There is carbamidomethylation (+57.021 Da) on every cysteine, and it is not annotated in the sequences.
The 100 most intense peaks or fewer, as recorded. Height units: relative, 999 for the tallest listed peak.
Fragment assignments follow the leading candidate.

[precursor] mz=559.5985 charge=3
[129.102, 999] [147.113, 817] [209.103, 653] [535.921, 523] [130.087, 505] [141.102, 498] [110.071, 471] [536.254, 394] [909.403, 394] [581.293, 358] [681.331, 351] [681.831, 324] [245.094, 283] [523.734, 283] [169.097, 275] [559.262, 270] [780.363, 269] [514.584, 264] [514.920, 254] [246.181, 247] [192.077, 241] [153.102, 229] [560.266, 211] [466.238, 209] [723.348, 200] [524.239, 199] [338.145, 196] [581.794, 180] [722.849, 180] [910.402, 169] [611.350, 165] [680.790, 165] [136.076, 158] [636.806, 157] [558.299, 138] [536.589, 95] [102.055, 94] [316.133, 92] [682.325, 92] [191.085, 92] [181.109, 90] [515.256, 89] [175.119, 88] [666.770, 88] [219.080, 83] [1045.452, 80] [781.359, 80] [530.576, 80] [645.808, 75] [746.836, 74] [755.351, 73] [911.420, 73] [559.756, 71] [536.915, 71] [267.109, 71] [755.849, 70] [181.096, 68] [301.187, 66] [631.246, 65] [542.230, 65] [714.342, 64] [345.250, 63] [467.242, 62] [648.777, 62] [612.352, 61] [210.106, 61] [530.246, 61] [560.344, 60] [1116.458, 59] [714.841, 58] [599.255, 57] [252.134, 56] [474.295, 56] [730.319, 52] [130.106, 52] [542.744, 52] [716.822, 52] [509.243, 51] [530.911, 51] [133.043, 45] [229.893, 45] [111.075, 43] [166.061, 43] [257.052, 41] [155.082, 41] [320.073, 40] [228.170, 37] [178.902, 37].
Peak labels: 102.055 Imm-E, 110.071 Imm-H, 111.075 Imm-H iso1, 129.102 y1-H2O, 130.087 y1-NH3, 130.106 y1-H2O iso1, 141.102 a2, 147.113 y1, 169.097 b2, 228.170 y2-H2O, 246.181 y2, 252.134 b3-CH4SO, 316.133 b3, 345.250 y3, 474.295 y4, 535.921 y15+++, 536.254 y15+++ iso1, 536.589 y15+++ iso2, 581.293 y11++, 581.794 y11++ iso1, 611.350 y5, 612.352 y5 iso1, 636.806 y12-H2O++, 645.808 y12++, 666.770 b13++, 681.331 y13++, 681.831 y13++ iso1
Possible sequences:
1. APM(ox)AEGGGQNHHEVVK, 99%
Mods: oxidation on M3; Chemical formula: C69H109N23O24S; Calculated mass: 1675.7737 Da; Precursor error: +0.0 ppm; Cleavages seen: 10 of 15; Residues the ladder does not order: G6-H11

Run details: Taxon: Homo sapiens. Fragmentation was carried out by HCD.